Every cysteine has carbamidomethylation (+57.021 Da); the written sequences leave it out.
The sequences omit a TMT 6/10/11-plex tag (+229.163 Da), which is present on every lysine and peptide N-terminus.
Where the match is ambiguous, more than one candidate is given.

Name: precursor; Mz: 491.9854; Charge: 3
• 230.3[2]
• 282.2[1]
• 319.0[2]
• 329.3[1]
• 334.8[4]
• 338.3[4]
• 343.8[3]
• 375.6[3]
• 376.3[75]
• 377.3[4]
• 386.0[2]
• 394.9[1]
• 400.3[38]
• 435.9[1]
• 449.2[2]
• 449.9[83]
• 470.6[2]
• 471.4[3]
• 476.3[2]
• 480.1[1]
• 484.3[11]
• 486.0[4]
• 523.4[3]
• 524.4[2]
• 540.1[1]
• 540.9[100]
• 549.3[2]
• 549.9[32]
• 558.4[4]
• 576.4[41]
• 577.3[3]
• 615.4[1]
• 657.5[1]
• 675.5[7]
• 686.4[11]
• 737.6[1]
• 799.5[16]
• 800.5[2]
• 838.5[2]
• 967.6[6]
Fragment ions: 540.9 is b9-H2O++; 449.9 is b7++; 376.3 is y1; 576.4 is y3; 400.3 is b6++; 549.9 is b9++; 799.5 is b6; 484.3 is b8-H2O++; 686.4 is b5; 675.5 is y4; 967.6 is b8-H2O; 377.3 is y1 M+1; 338.3 is y4++; 334.8 is b5-H2O++; 558.4 is y3-H2O; 486.0 is parent-H2O+++; 577.3 is y3 M+1; 343.8 is b5++; 471.4 is y2-H2O; 800.5 is b6 M+1; 615.4 is b4
First choice: GQVTALVSLK
Confidence in the match: 99%
Calculated monoisotopic mass: 1472.9332 Da | Error: +0.8 ppm | Protein: Isoform 2 of BRCA2 and CDKN1A-interacting protein (BCCIP, Q9P287-2) | Position in protein: 288-297 | Species: Homo sapiens

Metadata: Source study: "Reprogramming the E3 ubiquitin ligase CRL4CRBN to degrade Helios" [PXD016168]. Origin (species): Homo sapiens. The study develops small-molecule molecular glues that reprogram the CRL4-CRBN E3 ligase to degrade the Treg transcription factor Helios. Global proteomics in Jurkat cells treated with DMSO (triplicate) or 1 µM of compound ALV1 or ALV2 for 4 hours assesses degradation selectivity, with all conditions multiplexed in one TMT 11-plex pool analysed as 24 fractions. The sample: run type: fraction series; strain: Jurkat; material: cells; health: T-cell acute lymphoblastic leukemia cell line; time: 4 hours; tmt channels: vehicle (DMSO) x3, ALV1 1 µM, ALV2 1 µM; fraction: 7. Proteins were cut into peptides with trypsin. Mass spectrometer: Orbitrap Fusion Lumos. Fragmentation method: CID. Fragments were measured at unit resolution, so match them within 0.5 m/z.